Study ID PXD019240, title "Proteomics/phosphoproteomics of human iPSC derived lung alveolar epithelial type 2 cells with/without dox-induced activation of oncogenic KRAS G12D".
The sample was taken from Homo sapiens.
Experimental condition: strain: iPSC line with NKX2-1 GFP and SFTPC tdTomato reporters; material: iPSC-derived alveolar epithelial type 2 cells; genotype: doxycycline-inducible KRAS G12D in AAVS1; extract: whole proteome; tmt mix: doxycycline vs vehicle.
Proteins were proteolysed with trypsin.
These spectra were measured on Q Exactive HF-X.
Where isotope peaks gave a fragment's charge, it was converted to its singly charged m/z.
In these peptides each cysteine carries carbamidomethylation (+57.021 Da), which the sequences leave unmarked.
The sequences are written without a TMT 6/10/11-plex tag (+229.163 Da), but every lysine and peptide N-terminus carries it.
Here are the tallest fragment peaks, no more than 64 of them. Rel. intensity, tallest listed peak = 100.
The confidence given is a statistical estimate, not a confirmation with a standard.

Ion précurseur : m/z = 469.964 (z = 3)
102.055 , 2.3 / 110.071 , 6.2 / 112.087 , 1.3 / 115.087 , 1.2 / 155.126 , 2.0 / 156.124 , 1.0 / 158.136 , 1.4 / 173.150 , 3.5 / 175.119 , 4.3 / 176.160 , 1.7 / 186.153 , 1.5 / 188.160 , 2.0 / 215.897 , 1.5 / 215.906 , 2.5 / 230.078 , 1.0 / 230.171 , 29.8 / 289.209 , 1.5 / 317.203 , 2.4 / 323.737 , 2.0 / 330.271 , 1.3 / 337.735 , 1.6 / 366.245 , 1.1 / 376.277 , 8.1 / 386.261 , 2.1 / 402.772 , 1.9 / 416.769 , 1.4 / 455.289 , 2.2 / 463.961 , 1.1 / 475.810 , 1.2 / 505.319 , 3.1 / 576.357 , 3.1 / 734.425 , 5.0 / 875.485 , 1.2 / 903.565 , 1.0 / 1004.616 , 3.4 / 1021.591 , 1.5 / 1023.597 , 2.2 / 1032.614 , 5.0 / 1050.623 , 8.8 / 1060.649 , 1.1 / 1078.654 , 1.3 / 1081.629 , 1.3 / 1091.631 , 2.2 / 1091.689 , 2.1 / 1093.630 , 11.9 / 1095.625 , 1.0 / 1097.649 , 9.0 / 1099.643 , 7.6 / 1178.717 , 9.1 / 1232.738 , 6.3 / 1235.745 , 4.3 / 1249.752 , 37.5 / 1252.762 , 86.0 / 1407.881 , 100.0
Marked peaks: 376.277 is y1, 505.319 is y2, 576.357 is y3, 734.425 is y5, 1091.689 is y6, 317.203 is b1, 337.735 is b2(2+), 366.245 is b3(2+), 416.769 is b4(2+), 903.565 is b5, 1032.614 is b6, 289.209 is a1, 1004.616 is a6, 463.961 is parent-H2O(3+), 1407.881 is parent, 102.055 is Imm-E, 230.171 is cleaved tag
Potential peptides:
1. SKGTAEK | 90%
Modifications: only the fixed ones
Formula: C53[13C]12H113N12[15N]3O18
Bonds covered: 6 of 6
Source protein: Integrin beta-1 (ITGB1, P05556)
Location: 99-105
Protein's organism: Homo sapiens
Observed mass: 1406.870 Da
Stretches of unproven order: none